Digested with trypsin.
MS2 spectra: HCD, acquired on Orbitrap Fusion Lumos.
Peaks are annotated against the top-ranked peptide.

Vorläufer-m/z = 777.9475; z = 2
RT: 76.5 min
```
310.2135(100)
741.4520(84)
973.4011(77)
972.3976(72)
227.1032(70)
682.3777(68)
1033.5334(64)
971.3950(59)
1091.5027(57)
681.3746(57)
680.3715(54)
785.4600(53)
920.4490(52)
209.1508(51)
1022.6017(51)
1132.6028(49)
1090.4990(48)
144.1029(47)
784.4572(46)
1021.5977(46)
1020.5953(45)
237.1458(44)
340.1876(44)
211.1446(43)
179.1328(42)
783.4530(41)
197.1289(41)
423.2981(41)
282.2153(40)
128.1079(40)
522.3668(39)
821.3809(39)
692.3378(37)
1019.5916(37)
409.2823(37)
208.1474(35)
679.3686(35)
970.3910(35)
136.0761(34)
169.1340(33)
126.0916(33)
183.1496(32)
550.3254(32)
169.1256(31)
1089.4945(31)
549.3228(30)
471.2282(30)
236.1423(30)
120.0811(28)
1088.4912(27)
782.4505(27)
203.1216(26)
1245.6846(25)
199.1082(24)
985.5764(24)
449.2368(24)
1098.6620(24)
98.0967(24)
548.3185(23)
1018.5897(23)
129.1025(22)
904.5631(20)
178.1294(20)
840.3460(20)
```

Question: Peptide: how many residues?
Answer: It has 15 residues.

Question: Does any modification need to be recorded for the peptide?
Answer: No reportable modification.

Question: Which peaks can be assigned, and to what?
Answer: {"y5": 449.24, "y7 +GW": 692.34, "y8 +E": 821.38, "y9 +V": 920.45, "y10 +L": 1033.53, "y11 +V": 1132.60, "y12 +L": 1245.68, "b2 +LP": 211.14, "b3 +V": 310.21, "b4 +L": 423.30, "b5 +V": 522.37, "y1-H2O": 129.10, "a2": 183.15, "a3": 282.22, "PVLV internal": 409.28}

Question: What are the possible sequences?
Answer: LPVLVLVEGWGTSGK (almost certain, 99%)

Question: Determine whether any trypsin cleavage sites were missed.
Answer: None present.

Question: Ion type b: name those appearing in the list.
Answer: b2, b3, b4 and b5.

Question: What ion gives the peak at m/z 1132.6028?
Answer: m/z 1132.6028 is labelled y11, which refers to the last 11 residues (VLVEGWGTSGK), charge 1+.

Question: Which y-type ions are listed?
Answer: y5, y7, y8, y9, y10, y11 and y12.